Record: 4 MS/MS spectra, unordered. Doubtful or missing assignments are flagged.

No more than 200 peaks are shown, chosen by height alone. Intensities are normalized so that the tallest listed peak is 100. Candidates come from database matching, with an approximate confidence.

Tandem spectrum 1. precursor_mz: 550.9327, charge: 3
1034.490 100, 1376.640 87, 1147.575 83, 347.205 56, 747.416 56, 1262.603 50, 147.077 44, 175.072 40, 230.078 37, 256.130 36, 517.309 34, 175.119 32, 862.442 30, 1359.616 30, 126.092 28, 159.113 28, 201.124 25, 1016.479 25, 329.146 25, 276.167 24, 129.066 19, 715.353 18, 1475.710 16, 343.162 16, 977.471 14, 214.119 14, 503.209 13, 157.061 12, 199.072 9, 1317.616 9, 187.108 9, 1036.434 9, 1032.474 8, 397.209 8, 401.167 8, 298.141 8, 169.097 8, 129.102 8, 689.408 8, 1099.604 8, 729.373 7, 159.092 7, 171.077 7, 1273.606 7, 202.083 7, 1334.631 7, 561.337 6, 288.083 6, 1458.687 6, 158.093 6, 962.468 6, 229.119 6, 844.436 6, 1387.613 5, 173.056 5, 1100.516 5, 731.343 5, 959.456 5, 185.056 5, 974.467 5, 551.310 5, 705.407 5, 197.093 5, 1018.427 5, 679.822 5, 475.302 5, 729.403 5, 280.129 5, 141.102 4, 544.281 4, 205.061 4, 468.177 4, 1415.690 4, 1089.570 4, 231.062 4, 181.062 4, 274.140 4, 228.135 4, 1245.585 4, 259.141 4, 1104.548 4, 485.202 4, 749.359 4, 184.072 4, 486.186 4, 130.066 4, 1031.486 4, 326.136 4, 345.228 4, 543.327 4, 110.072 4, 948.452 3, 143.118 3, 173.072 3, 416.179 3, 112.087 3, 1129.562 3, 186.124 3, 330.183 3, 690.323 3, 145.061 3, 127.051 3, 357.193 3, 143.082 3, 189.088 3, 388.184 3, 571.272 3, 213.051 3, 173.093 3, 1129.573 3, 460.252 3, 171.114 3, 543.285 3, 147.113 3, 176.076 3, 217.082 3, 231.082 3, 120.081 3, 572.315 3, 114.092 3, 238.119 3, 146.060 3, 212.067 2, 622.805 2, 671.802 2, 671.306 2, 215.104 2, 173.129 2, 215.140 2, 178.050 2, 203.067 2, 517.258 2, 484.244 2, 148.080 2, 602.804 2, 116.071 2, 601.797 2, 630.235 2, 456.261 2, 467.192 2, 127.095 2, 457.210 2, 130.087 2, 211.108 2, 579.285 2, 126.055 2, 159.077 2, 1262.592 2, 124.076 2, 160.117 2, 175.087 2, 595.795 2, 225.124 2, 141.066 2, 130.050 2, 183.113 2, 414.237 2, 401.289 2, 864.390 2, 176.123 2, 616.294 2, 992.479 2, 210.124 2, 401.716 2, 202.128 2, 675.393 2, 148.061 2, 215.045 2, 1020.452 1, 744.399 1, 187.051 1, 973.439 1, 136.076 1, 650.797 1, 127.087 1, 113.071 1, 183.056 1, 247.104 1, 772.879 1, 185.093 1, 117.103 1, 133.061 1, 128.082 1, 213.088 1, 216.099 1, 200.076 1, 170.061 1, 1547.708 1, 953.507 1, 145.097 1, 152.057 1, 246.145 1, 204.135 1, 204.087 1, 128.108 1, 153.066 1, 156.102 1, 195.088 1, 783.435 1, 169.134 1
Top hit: SSVNDIGDDWK[hydroxyisobutyryl]ATR with an M+1 precursor
Match confidence: 90%
Fragment annotation: 175.12 -> y1 | 276.17 -> y2 | 347.21 -> y3 | 561.34 -> y4 | 747.42 -> y5 | 862.44 -> y6 | 977.47 -> y7 | 1034.49 -> y8 | 1147.58 -> y9 | 1262.60 -> y10 | 1376.64 -> y11 | 1475.71 -> y12 | 175.07 -> b2 | 274.14 -> b3 | 388.18 -> b4 | 503.21 -> b5 | 616.29 -> b6 | 158.09 -> y1-NH3 | 259.14 -> y2-NH3 | 543.33 -> y4-H2O | 729.40 -> y5-H2O | 844.44 -> y6-H2O | 959.46 -> y7-H2O | 1016.48 -> y8-H2O | 1129.56 -> y9-H2O | 1245.59 -> y10-NH3 | 622.81 -> y10-H2O++ | 1359.62 -> y11-NH3 | 679.82 -> y11-H2O++ | 1458.69 -> y12-NH3 | 157.06 -> b2-H2O | 256.13 -> b3-H2O | 485.20 -> b5-H2O | 486.19 -> b5-NH3 | 147.08 -> a2 | 246.15 -> a3 | 143.12 -> internal-IG-CO | 145.06 -> internal-GD-CO | 145.10 -> internal-AT-CO | 159.11 -> internal-SV-CO | 169.10 -> internal-SV-H2O | 171.11 -> internal-IG | 173.06 -> internal-GD | 173.09 -> internal-AT | 186.12 -> internal-VN-CO | 187.11 -> internal-SV | 201.12 -> internal-DI-CO | 202.08 -> internal-ND-CO | 203.07 -> internal-DD-CO | 214.12 -> internal-VN | 229.12 -> internal-DI | 230.08 -> internal-ND | 231.06 -> internal-DD | 288.08 -> internal-GDD | 329.15 -> internal-VND | 343.16 -> internal-NDI | 401.17 -> internal-DIGD | 416.18 -> internal-SVND | 112.09 -> imm R-NH3 | 159.09 -> imm W | 148.08 -> a2 isotope | 160.12 -> internal-SV-CO isotope | 176.08 -> b2 isotope | 176.12 -> y1 isotope | 202.13 -> internal-DI-CO isotope | 231.08 -> internal-ND isotope

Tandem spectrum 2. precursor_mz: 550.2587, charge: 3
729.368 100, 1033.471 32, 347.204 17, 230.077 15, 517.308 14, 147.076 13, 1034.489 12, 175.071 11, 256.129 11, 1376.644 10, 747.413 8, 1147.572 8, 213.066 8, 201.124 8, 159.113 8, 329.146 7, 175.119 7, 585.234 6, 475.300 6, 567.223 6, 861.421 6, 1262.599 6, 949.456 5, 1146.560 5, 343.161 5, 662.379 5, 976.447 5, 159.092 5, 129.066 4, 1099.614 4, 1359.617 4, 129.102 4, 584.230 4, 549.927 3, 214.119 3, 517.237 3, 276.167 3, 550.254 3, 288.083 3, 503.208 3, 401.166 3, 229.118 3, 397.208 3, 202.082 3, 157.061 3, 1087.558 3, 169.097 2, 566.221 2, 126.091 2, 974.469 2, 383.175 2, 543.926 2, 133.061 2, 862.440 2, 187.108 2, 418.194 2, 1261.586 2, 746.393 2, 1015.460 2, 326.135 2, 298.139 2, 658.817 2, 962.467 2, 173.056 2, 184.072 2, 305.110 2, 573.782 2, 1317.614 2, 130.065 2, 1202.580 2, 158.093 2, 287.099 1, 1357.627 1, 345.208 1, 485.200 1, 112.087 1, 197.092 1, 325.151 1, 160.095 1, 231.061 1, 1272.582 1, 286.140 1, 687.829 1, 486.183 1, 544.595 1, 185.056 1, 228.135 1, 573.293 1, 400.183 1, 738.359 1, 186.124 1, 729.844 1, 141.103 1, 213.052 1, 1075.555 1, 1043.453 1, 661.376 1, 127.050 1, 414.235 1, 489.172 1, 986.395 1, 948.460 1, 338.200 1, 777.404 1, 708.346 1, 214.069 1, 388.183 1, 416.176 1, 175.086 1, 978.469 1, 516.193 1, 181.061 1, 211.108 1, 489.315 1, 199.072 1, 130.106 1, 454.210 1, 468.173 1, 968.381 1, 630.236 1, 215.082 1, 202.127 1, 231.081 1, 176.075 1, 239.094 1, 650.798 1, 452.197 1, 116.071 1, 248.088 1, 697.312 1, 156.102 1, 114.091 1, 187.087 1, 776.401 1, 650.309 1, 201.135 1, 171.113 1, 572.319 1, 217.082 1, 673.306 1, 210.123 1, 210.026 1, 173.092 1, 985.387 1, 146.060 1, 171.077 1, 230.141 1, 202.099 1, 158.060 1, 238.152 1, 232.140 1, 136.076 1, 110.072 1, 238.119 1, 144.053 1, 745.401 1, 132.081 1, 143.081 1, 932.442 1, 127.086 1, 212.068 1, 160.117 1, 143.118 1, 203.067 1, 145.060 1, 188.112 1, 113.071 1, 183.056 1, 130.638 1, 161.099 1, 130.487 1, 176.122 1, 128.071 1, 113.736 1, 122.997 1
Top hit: no peptide assigned

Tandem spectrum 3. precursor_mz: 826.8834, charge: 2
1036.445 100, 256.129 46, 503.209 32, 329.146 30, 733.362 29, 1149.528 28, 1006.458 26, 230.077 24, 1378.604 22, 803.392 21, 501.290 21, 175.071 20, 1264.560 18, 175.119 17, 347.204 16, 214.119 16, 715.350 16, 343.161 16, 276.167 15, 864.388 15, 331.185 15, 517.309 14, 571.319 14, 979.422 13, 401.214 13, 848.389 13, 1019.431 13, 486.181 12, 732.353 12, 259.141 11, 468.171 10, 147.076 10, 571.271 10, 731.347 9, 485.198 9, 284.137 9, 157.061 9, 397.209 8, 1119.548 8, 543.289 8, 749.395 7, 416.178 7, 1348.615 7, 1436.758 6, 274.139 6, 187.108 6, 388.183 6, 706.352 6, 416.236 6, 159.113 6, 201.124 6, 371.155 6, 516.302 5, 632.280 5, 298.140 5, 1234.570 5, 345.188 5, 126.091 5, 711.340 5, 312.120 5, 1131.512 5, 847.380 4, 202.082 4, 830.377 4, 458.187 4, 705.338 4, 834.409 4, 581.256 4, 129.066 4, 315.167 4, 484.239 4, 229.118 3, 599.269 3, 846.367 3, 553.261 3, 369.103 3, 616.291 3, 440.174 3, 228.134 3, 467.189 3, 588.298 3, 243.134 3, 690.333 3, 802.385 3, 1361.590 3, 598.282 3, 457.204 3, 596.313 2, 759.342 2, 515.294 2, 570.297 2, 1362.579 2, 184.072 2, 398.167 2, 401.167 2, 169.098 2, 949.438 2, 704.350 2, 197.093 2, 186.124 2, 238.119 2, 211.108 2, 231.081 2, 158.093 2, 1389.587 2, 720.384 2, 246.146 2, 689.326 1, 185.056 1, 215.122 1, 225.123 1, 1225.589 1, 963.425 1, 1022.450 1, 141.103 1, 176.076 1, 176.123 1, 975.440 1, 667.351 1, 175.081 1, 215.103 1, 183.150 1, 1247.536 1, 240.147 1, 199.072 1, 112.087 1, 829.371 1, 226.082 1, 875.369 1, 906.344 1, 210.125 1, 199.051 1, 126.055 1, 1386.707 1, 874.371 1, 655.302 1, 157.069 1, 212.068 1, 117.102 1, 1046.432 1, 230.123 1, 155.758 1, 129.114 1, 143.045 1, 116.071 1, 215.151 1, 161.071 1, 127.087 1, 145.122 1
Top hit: VEC[+58.0055]ILSSGSADLDER with an M+1 precursor
Match confidence: 25%
Fragment annotation: 175.12 -> y1 | 949.44 -> y9 | 1036.45 -> y10 | 1149.53 -> y11 | 229.12 -> b2 | 503.21 -> b4 | 616.29 -> b5 | 847.38 -> b8 | 1348.62 -> b13 | 158.09 -> y1-NH3 | 401.17 -> y3-H2O | 1019.43 -> y10-NH3 | 1131.51 -> y11-H2O | 211.11 -> b2-H2O | 485.20 -> b4-H2O | 598.28 -> b5-H2O | 829.37 -> b8-H2O | 201.12 -> a2 | 588.30 -> a5 | 112.09 -> imm R-NH3 | 129.11 -> imm R | 176.12 -> y1 isotope | 230.12 -> b2 isotope | 830.38 -> b8-H2O isotope | 848.39 -> b8 isotope

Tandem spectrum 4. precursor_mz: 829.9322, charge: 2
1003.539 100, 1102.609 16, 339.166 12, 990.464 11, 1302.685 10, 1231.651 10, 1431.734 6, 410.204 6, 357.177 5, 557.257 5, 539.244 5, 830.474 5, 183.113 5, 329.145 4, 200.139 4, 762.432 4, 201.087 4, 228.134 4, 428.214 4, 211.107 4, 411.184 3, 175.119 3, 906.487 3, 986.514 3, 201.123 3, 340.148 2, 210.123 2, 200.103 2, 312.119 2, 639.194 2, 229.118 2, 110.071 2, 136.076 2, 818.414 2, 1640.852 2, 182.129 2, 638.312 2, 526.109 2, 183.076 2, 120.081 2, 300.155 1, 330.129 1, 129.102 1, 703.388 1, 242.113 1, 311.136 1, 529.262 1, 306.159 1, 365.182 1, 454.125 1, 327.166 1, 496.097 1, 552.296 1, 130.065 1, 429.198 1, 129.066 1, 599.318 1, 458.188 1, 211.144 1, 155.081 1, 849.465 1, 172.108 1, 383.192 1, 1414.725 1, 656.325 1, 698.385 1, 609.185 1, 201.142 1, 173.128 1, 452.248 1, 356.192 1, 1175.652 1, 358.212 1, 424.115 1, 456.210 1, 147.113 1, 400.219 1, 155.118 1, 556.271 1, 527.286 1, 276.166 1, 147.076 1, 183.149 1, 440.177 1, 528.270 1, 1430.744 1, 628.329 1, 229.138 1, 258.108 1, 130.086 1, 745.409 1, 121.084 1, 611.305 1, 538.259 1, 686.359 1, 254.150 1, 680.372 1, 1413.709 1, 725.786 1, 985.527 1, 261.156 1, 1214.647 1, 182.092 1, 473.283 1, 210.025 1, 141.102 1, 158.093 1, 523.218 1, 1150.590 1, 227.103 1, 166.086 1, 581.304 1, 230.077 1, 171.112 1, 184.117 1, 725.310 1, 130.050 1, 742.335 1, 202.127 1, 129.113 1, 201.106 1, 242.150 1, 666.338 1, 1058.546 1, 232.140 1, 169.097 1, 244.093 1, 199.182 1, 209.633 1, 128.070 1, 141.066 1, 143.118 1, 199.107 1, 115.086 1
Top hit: QVQ[Deamidated]AEVPGSPIFVMR
Match confidence: 98%
Fragment annotation: 175.12 -> y1 | 306.16 -> y2 | 552.30 -> y4 | 762.43 -> y6 | 849.47 -> y7 | 906.49 -> y8 | 1003.54 -> y9 | 1102.61 -> y10 | 1231.65 -> y11 | 1302.69 -> y12 | 1431.73 -> y13 | 228.13 -> b2 | 357.18 -> b3 | 428.21 -> b4 | 557.26 -> b5 | 656.33 -> b6 | 158.09 -> y1-NH3 | 745.41 -> y6-NH3 | 985.53 -> y9-H2O | 986.51 -> y9-NH3 | 1413.71 -> y13-H2O | 210.12 -> b2-H2O | 211.11 -> b2-NH3 | 339.17 -> b3-H2O | 340.15 -> b3-NH3 | 410.20 -> b4-H2O | 411.18 -> b4-NH3 | 539.24 -> b5-H2O | 638.31 -> b6-H2O | 200.14 -> a2 | 400.22 -> a4 | 529.26 -> a5 | 628.33 -> a6 | 155.08 -> internal-PG | 183.15 -> internal-PI-CO | 201.09 -> internal-Q[Deamidated]A | 201.12 -> internal-VQ[Deamidated]-CO | 211.14 -> internal-PI | 229.12 -> internal-VQ[Deamidated] | 242.11 -> internal-PGS | 254.15 -> internal-VPG | 300.16 -> internal-VQ[Deamidated]A | 312.12 -> internal-Q[Deamidated]AE-H2O | 330.13 -> internal-Q[Deamidated]AE | 358.21 -> internal-PIF | 383.19 -> internal-EVPG | 429.20 -> internal-VQ[Deamidated]AE | 452.25 -> internal-PGSPI | 599.32 -> internal-PGSPIF | 120.08 -> imm F | 129.11 -> imm R | 202.13 -> internal-VQ[Deamidated]-CO isotope | 229.14 -> b2 isotope

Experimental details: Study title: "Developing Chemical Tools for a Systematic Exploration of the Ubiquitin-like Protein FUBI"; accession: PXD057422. Sample from Homo sapiens. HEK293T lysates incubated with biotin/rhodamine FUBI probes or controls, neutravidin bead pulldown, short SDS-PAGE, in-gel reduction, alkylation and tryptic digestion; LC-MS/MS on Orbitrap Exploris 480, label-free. The enzyme used for digestion was trypsin. Which instrument? Orbitrap Exploris 480. Peaks come from MaxQuant's processed lists, in which most multiply charged fragments are given as 1+.